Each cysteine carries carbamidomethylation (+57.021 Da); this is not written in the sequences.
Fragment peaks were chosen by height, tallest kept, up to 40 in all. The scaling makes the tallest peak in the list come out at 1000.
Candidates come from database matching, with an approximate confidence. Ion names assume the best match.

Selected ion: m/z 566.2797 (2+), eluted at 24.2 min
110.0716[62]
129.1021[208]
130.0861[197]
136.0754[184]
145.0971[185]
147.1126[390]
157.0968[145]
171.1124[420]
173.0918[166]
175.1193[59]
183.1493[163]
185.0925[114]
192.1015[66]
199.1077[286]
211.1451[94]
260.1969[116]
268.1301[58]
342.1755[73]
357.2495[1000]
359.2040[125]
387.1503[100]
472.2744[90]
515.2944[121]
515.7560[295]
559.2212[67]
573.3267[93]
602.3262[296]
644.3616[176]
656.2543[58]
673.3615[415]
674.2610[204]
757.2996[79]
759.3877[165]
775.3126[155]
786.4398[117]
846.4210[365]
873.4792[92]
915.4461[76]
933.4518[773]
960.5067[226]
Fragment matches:
y1 +K	147.1126
y3 +LP	357.2495
y7	759.3877
y8 +S	846.4210
y9 +S	933.4518
y10^2+ +P	515.7560
b2 +TP	199.1077
b8	775.3126
y1-H2O	129.1021
y1-NH3	130.0861
y9-H2O	915.4461
b3-H2O	268.1301
b8-H2O	757.2996
a2	171.1124
internal-PS-CO	157.0968
internal-LP-CO	183.1493
internal-PS	185.0925
internal-LP	211.1451
Top candidate: TPSSEESGLPK [moderate]; alternatively TPSSEESGPLK [very low]
Two adjacent residues could be the other way round.

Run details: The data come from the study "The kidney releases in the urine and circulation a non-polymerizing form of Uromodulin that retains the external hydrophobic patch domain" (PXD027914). The sample comes from Homo sapiens. Experimental condition: material: urine; method: Orbitrap Exploris 480, FAIMS 3 compensation voltages, 180 min gradient. Digestion was done with trypsin. Fragmentation | HCD.